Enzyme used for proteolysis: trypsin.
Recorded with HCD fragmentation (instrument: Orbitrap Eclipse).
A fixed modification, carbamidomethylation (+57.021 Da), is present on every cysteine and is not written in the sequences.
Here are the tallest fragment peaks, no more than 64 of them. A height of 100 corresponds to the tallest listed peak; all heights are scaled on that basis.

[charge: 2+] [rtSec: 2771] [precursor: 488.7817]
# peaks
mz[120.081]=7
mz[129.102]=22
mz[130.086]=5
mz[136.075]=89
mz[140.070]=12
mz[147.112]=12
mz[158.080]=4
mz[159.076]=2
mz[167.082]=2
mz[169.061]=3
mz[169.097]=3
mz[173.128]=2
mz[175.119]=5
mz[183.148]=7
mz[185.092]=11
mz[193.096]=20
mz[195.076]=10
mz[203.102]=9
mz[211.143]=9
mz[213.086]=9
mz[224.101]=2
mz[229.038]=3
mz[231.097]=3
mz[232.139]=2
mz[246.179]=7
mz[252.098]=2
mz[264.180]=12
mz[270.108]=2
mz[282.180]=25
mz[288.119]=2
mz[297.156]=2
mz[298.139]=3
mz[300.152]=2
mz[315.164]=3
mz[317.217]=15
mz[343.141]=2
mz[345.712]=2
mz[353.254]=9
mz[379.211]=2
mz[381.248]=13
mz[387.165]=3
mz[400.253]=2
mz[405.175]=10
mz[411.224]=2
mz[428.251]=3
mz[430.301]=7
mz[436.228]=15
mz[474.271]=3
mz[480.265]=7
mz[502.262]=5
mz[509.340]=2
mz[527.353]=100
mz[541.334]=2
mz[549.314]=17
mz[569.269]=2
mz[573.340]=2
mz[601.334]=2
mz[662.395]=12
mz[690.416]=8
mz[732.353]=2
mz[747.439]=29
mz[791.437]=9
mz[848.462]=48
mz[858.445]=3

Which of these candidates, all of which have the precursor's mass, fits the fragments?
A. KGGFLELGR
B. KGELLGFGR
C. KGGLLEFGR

KGELLGFGR, labeled B.

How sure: very high
Fragment assignments:
imm F	120.081
b2-NH3	169.097
y1	175.119
y2	232.139
b3-H2O	297.156
b3-NH3	298.139
b3	315.164
y3	379.211
a4	400.253
b4-NH3	411.224
b4	428.251
y4	436.228
precursor-NH3++	480.265
b5	541.334
y5	549.314
y6	662.395
y7	791.437
y8	848.462